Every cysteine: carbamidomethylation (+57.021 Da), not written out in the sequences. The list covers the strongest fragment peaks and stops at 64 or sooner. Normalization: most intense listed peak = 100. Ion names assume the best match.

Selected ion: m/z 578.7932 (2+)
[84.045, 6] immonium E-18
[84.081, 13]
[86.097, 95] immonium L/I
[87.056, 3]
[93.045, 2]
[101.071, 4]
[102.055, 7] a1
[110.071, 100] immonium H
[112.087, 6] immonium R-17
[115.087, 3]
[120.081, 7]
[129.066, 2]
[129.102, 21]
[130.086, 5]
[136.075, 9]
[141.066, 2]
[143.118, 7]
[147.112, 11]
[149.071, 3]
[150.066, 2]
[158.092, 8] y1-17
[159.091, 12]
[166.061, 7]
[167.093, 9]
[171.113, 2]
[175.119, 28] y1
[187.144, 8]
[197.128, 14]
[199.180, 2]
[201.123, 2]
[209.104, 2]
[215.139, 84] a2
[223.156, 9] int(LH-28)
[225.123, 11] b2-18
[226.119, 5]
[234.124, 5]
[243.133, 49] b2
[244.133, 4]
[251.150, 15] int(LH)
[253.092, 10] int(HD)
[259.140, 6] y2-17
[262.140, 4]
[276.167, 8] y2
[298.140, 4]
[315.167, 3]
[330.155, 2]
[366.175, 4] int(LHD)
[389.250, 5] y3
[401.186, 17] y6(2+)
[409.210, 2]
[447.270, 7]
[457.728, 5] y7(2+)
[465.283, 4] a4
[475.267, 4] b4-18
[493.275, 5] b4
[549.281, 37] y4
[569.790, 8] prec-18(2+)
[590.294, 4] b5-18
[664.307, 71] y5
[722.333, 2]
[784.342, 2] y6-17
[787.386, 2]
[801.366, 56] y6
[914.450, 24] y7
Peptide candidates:
1. ELLHDCLTR	0.99
Formula: C48H81N15O16S | Calculated monoisotopic mass: 1155.5706 Da | Mass error: +1.0 ppm | Bonds covered: 7 of 8 | Protein: 2-C-methyl-D-erythritol 4-phosphate cytidylyltransferase (ispD, Q8X7Y4) | Protein positions: 172-180 | Organism: Escherichia coli | Stretches of unproven order: E1-L2

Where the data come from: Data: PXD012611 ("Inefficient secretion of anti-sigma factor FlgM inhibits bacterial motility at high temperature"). Biological source: Escherichia coli. The sample: run type: fraction series; material: cells; pool: peptides of all growth temperatures (37°C and 42°C); extract: high pH reversed-phase peptide fraction. Enzyme used for proteolysis: trypsin. Instrument | Q Exactive.